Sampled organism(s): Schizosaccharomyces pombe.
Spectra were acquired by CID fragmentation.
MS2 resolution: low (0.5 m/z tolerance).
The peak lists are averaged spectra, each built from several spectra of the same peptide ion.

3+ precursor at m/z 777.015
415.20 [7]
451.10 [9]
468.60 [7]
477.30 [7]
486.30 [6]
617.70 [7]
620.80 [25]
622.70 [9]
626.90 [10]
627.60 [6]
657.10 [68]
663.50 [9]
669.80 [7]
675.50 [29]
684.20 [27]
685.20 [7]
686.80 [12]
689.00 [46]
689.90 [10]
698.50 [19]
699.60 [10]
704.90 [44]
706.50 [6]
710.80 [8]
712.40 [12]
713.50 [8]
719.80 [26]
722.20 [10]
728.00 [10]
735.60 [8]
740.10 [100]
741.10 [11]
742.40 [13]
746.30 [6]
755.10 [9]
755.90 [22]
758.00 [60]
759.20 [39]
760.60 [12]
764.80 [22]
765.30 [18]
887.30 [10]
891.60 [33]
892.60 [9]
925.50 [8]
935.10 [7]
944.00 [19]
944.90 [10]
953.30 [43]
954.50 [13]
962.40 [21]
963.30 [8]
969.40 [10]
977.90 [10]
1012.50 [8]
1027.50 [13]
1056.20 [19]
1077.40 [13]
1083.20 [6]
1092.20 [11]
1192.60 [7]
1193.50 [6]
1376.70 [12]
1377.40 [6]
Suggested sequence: FASHNC(cam)VHPSDDAPFNSAVEK, 99%
Calculated mass: 2328.0229 Da
Bonds covered: 12 of 20
Protein: Uncharacterized protein C12G12.07c (SPAC12G12.07c, Q09871)
Species: Schizosaccharomyces pombe
Fragment ions:
415.20 [7] a4
451.10 [9] ?
468.60 [7] ?
477.30 [7] b8++
486.30 [6] ?
617.70 [7] b11-H2O++
620.80 [25] ?
622.70 [9] ?
626.90 [10] b11++
627.60 [6] ?
657.10 [68] ?
663.50 [9] ?
669.80 [7] ?
675.50 [29] y18+++ or b12-H2O++
684.20 [27] b12++
685.20 [7] ?
686.80 [12] ?
689.00 [46] y13++
689.90 [10] ?
698.50 [19] ?
699.60 [10] ?
704.90 [44] ?
706.50 [6] ?
710.80 [8] b13-H2O++
712.40 [12] ?
713.50 [8] ?
719.80 [26] b13++
722.20 [10] ?
728.00 [10] ?
735.60 [8] ?
740.10 [100] ?
741.10 [11] ?
742.40 [13] ?
746.30 [6] ?
755.10 [9] ?
755.90 [22] ?
758.00 [60] ?
759.20 [39] ?
760.60 [12] ?
764.80 [22] ?
765.30 [18] ?
887.30 [10] y16++
891.60 [33] y8
892.60 [9] y8 13C
925.50 [8] ?
935.10 [7] ?
944.00 [19] y17++
944.90 [10] ?
953.30 [43] b8
954.50 [13] ?
962.40 [21] y9
963.30 [8] y9 13C
969.40 [10] ?
977.90 [10] b18++
1012.50 [8] y18++
1027.50 [13] b19++
1056.20 [19] y19++
1077.40 [13] y10
1083.20 [6] ?
1092.20 [11] b20++
1192.60 [7] y11
1193.50 [6] y11 13C
1376.70 [12] y13
1377.40 [6] ?